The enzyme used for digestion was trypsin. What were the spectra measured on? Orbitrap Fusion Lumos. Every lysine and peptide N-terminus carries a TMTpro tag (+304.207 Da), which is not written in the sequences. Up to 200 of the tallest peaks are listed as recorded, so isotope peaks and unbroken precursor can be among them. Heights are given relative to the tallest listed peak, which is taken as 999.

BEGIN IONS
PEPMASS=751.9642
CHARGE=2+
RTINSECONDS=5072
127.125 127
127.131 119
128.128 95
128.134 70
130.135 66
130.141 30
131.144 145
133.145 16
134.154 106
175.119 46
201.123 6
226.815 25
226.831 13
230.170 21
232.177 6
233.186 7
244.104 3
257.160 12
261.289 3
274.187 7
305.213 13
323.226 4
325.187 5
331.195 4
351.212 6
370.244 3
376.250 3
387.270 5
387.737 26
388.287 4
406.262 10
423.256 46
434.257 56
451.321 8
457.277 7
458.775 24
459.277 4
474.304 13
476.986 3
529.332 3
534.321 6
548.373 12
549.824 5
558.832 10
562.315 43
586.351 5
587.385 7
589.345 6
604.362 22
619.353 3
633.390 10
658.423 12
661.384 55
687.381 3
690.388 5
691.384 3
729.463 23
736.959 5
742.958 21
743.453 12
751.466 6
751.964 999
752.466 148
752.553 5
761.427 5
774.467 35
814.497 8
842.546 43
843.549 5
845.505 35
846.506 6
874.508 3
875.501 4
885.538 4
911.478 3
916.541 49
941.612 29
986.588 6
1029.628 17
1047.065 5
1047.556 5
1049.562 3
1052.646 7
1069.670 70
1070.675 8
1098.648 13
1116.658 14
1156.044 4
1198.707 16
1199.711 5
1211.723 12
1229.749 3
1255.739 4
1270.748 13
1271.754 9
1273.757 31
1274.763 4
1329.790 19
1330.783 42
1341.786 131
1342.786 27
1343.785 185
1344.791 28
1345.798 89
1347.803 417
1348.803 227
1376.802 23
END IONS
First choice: EQVLAAISLVR
Match confidence: 99%
Modifications: only the fixed ones; Cleavages seen: 10 of 10; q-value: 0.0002; Observed mass: 1501.914 Da; Order taken from the database: none
Fragment assignments:
- reporter, 127.13
- reporter, 127.13
- reporter, 128.13
- reporter, 128.13
- reporter, 130.14
- reporter, 130.14
- reporter, 131.14
- reporter, 133.15
- reporter, 134.15
- y1, 175.12
- y2-17, 257.16
- y2, 274.19
- tag ion, 305.21
- y3-17, 370.24
- y3, 387.27
- a1, 406.26
- b1, 434.26
- y4-17, 457.28
- y4, 474.30
- a2, 534.32
- b2, 562.32
- y5, 587.39
- a3, 633.39
- y6, 658.42
- b3, 661.38
- y7, 729.46
- prec-18^2, 742.96
- prec-18^2+i, 743.45
- prec^2, 751.96
- prec^2+i, 752.47
- b4, 774.47
- y8, 842.55
- y8+i, 843.55
- b5, 845.51
- b5+i, 846.51
- b6, 916.54
- y9, 941.61
- b7, 1029.63
- y10-17, 1052.65
- y10, 1069.67
- y10+i, 1070.68
- b8-18, 1098.65
- b8, 1116.66
- b9-18, 1211.72
- b9, 1229.75